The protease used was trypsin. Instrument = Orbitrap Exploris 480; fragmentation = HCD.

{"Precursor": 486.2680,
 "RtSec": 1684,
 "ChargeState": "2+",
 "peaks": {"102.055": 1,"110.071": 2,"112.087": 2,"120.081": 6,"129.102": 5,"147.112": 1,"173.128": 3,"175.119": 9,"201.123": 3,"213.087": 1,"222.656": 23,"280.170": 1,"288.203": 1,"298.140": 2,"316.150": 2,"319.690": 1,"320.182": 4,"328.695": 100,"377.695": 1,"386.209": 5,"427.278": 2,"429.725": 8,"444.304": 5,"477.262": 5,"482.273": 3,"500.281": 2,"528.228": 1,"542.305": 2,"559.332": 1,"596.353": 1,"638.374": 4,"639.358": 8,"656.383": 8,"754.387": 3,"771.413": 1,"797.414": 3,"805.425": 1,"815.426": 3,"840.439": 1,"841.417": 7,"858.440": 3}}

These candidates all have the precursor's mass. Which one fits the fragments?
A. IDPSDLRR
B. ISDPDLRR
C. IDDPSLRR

(B)

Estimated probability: 0.99
Explained peaks:
- immonium R-NH3, 112.087
- a2, 173.128
- y1, 175.119
- b2, 201.123
- internal-DP, 213.087
- y4 2+, 280.170
- b3-H2O, 298.140
- b3, 316.150
- y5-H2O 2+, 319.690
- y5-NH3 2+, 320.182
- y5 2+, 328.695
- y6-NH3 2+, 377.695
- y6 2+, 386.209
- y3-NH3, 427.278
- y7 2+, 429.725
- y3, 444.304
- precursor-H2O 2+, 477.262
- internal-PDLR, 482.273
- b5, 528.228
- y4-NH3, 542.305
- y4, 559.332
- y5-H2O, 638.374
- y5-NH3, 639.358
- y5, 656.383
- y6-NH3, 754.387
- y6, 771.413
- b7, 797.414
- y7-H2O, 840.439
- y7-NH3, 841.417
- y7, 858.440